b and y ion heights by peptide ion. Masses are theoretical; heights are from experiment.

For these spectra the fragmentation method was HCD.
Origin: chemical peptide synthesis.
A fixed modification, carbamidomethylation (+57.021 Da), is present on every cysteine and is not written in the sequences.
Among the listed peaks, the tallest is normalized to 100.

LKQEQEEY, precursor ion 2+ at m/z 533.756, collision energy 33
182.081, 100% = y1
242.186, 17% = b2
311.124, 3% = y2
314.177, 4% = b5 2+
370.245, 16% = b3
378.698, 4% = b6 2+
443.219, 1% = b7 2+
499.287, 10% = b4
568.225, 1% = y4
627.346, 9% = b5
756.389, 18% = b6
825.326, 1% = y6
885.431, 18% = b7
953.421, 9% = y7

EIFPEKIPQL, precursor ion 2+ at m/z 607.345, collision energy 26
132.102, 5% = y1
243.134, 63% = b2
260.160, 3% = y2
357.213, 63% = y3
390.202, 14% = b3
412.747, 74% = y7 2+
470.297, 4% = y4
477.768, 8% = b8 2+
486.282, 77% = y8 2+
541.798, 2% = b9 2+
598.392, 5% = y5
727.435, 8% = y6
744.393, 3% = b6
824.488, 100% = y7
857.477, 26% = b7
954.529, 3% = b8
971.556, 29% = y8
1082.588, 3% = b9

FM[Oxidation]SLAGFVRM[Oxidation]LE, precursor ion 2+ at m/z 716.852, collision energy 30
295.111, 99% = b2
382.143, 44% = b3
495.227, 15% = b4
564.281, 20% = y4
586.783, 10% = b10 2+
663.349, 23% = y5
810.418, 15% = y6
867.439, 91% = y7
938.476, 100% = y8
1051.560, 24% = y9
1138.593, 100% = y10